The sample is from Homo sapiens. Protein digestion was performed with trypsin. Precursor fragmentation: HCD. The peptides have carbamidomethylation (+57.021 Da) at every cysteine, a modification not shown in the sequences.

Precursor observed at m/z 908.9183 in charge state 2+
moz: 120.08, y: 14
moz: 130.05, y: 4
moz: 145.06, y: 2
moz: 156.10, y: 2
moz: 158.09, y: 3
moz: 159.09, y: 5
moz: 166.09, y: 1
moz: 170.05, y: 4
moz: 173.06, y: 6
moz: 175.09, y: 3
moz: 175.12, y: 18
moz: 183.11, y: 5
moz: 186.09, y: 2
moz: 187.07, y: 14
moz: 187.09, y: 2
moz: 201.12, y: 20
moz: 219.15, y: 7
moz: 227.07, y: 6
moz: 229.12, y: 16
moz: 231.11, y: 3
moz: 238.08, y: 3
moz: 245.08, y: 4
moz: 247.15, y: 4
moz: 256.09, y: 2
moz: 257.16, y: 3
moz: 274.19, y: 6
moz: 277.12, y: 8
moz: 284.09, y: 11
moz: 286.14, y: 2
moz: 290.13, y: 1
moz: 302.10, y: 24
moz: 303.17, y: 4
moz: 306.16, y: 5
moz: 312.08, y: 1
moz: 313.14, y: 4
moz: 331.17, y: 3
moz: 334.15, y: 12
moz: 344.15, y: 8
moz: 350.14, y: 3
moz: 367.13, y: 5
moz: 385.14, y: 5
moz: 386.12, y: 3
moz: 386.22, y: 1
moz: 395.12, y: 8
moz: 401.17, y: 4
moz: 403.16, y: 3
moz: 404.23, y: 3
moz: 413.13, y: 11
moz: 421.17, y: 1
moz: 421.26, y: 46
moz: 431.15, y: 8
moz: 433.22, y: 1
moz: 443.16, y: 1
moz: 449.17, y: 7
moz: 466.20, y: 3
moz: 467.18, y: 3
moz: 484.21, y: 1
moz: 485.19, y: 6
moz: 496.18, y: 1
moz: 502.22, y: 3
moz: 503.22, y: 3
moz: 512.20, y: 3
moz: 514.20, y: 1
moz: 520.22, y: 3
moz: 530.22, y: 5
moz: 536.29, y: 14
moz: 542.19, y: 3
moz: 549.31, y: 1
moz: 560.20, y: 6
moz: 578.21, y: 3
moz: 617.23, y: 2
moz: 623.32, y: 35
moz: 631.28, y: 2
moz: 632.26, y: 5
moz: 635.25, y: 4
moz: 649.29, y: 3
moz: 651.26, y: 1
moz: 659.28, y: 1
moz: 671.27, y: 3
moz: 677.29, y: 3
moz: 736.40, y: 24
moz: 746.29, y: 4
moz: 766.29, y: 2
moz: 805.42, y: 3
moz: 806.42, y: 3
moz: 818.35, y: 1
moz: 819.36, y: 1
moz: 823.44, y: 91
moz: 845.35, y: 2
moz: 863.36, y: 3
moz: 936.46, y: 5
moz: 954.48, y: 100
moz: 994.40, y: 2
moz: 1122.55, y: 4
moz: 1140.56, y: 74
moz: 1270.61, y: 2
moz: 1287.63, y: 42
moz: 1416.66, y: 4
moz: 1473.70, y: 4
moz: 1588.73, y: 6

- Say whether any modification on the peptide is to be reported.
  Nope.

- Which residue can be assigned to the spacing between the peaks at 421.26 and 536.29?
  The separation is 115.03, consistent with aspartate (D) at residue mass 115.03.

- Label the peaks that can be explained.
  - F immonium, 120.08
- int DG-CO, 145.06
- y1-NH3, 158.09
- W immonium, 159.09
- int DG, 173.06
- y1, 175.12
- int GE, 187.07
- a2, 201.12
- int FV-CO, 219.15
- int ED-H2O, 227.07
- b2, 229.12
- int ED, 245.08
- int FV, 247.15
- y2-NH3, 257.16
- y2, 274.19
- int EF, 277.12
- int EDG-H2O, 284.09
- int EDG, 302.10
- b3, 344.15
- int SDF, 350.14
- b4, 401.17
- y3-NH3, 404.23
- y3, 421.26
- int EDGE, 431.15
- int DGEF, 449.17
- a5, 502.22
- b5-H2O, 512.20
- int GEFW, 520.22
- b5, 530.22
- y4, 536.29
- y5, 623.32
- a6, 649.29
- b6-H2O, 659.28
- b6, 677.29
- y6, 736.40
- y7-H2O, 805.42
- y7-NH3, 806.42
- y7, 823.44
- b7-H2O, 845.35
- b7, 863.36
- y8-H2O, 936.46
- y8, 954.48
- b8, 994.40
- y9-H2O, 1122.55
- y9, 1140.56
- y10-NH3, 1270.61
- y10, 1287.63
- y11, 1416.66
- y12, 1473.70
- y13, 1588.73

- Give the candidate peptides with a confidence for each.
  VEDGEFWMSLSDFVR 99%

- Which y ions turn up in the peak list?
  y1, y2, y3, y4, y5, y6, y7, y8, y9, y10, y11, y12 and y13.

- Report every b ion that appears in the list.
  b2, b3, b4, b5, b6, b7 and b8.

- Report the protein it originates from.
  Calpain-8 (CAPN8, A6NHC0), residues 319 to 333.